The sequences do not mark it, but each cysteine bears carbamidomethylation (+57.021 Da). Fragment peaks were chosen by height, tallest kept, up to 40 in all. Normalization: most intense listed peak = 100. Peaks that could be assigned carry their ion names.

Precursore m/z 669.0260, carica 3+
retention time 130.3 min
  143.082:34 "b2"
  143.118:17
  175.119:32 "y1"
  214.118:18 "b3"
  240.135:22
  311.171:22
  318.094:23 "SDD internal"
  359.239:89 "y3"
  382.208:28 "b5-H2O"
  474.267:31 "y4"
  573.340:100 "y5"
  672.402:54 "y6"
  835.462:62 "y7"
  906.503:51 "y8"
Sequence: AAASVAVSDDVLAYVVDLAR (high, 90%)
Mods: none; Monoisotopic mass: 2004.0528 Da; Error: +1.7 ppm; Residues the ladder does not order: S4-L12, L18-A19

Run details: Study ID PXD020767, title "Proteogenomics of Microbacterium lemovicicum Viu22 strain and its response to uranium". This one is from Microbacterium sp. LEw-1055. Sample conditions: strain: Viu22. The protein sample was treated with trypsin for digestion. Spectra from Q Exactive HF.